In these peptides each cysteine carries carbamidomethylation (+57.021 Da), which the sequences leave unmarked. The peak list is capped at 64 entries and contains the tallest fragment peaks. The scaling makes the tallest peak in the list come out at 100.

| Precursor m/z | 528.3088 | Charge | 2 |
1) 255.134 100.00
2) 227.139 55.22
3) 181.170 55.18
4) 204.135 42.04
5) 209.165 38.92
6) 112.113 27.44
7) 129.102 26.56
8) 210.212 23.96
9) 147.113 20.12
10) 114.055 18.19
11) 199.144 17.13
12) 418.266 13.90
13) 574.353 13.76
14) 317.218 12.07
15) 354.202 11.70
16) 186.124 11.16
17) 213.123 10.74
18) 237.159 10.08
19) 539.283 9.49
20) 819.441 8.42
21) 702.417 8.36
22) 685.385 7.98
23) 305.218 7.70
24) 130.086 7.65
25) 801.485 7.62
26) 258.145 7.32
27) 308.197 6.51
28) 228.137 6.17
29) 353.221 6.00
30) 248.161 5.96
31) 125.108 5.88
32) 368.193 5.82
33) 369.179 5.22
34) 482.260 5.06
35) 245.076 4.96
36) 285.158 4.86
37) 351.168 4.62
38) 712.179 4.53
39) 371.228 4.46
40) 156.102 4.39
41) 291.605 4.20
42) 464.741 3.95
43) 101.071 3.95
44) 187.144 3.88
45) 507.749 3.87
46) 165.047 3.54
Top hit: [Delta:H(2)C(2)]-IDVQGVTIGK
Match confidence: probable, 90%
Lower-ranked matches: n/a
Modified residues: an acetaldehyde adduct on the N-terminus
Calculated monoisotopic mass: 1054.6023 Da
Precursor mass error: +0.7 ppm
Explained intensity: 60%
Backbone bonds with an ion: 8 of 9
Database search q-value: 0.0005
Organism: Cupriavidus necator
Measured neutral mass: 1054.603 Da
Residues whose order the peaks leave open: I1-D2
Marked peaks:
1) 255.134 100.00 <b2+>
2) 227.139 55.22 <a2+>
3) 181.170 55.18 <none>
4) 204.135 42.04 <y2+>
5) 209.165 38.92 <none>
6) 112.113 27.44 <a1+>
7) 129.102 26.56 <y1-H2O+>
8) 210.212 23.96 <none>
9) 147.113 20.12 <y1+>
10) 114.055 18.19 <none>
11) 199.144 17.13 <none>
12) 418.266 13.90 <y4+>
13) 574.353 13.76 <y6+>
14) 317.218 12.07 <y3+>
15) 354.202 11.70 <b3+>
16) 186.124 11.16 <y2-H2O+>
17) 213.123 10.74 <none>
18) 237.159 10.08 <none>
19) 539.283 9.49 <b5+>
20) 819.441 8.42 <none>
21) 702.417 8.36 <y7+>
22) 685.385 7.98 <y7-NH3+>
23) 305.218 7.70 <none>
24) 130.086 7.65 <y1-NH3+>
25) 801.485 7.62 <y8+>
26) 258.145 7.32 <int(GVT)>
27) 308.197 6.51 <none>
28) 228.137 6.17 <none>
29) 353.221 6.00 <none>
30) 248.161 5.96 <none>
31) 125.108 5.88 <none>
32) 368.193 5.82 <none>
33) 369.179 5.22 <none>
34) 482.260 5.06 <b4+>
35) 245.076 4.96 <none>
36) 285.158 4.86 <int(VQG)>
37) 351.168 4.62 <none>
38) 712.179 4.53 <none>
39) 371.228 4.46 <int(GVTI)>
40) 156.102 4.39 <none>
41) 291.605 4.20 <none>
42) 464.741 3.95 <none>
43) 101.071 3.95 <immonium Q>
44) 187.144 3.88 <none>
45) 507.749 3.87 <none>
46) 165.047 3.54 <none>

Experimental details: Sample: Cupriavidus necator H16. Sample conditions: strain: Re2058/pCB113 (derived from H16); material: promoter pull-down eluate from crude protein extract; medium: mineral salts medium with canola oil and urea; treatment: promoter DNA pull-down. The proteins had been digested by trypsin. The instrument in this experiment was Q Exactive HF. Where isotope peaks gave a fragment's charge, it was converted to its singly charged m/z.